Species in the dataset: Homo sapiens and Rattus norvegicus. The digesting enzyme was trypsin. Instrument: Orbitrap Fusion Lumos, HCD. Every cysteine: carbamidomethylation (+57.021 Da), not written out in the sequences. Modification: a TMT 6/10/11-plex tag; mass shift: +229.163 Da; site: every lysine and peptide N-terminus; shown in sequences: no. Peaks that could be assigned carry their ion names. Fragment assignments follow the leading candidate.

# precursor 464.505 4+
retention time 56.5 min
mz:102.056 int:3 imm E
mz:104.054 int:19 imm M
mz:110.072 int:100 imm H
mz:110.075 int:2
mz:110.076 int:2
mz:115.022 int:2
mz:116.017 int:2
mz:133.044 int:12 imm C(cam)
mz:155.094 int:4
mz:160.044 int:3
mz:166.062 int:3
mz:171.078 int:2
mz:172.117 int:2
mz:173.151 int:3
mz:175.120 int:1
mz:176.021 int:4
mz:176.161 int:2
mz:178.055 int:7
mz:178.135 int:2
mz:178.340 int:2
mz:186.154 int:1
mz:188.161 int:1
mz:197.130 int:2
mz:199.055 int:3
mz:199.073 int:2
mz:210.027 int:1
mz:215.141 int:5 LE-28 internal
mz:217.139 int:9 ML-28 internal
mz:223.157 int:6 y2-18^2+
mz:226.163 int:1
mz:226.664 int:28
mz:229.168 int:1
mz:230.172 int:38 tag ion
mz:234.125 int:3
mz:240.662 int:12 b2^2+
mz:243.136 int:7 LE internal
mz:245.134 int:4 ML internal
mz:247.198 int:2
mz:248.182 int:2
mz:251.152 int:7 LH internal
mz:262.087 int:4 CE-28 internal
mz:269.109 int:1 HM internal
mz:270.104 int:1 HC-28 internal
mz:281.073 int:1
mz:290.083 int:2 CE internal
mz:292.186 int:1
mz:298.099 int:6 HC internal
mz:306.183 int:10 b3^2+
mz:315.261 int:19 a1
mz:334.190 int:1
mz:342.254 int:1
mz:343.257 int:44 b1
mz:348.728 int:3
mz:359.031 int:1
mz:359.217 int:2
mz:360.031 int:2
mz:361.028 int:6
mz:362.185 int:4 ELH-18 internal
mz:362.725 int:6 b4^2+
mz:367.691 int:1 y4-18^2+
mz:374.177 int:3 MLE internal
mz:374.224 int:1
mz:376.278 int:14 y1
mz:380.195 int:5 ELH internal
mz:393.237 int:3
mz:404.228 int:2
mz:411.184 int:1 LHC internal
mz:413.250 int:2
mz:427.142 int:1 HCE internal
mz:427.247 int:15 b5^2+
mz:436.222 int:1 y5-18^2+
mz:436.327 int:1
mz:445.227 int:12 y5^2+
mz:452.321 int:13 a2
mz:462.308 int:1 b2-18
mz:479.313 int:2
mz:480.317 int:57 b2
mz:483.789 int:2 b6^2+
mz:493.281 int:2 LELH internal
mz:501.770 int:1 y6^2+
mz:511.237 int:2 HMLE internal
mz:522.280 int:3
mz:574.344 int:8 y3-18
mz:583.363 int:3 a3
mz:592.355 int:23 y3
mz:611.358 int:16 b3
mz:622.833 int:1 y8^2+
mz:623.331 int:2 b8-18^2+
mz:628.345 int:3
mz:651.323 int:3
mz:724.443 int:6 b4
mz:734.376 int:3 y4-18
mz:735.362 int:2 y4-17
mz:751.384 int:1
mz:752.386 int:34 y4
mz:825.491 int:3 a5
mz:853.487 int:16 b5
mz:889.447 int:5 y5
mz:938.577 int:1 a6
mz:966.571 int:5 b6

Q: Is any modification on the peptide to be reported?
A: The answer is no.

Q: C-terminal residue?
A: Residue: lysine (K).

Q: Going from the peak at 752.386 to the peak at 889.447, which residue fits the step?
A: The gap comes to 137.061. The residue that fits is histidine (H), residue mass 137.059.

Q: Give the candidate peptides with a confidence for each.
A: LHMLELHCESK
Probability: 99%

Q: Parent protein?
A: Neural cell adhesion molecule L1-like protein (CHL1, O00533, Homo sapiens), residues 529 to 539.

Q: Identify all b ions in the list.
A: b1, b2, b3, b4, b5 and b6.

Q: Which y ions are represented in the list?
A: y1, y3, y4, y5, y6 and y8.

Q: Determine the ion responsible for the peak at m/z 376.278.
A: Ion y1 is the peak at m/z 376.278: the last residue (K), charge 1+.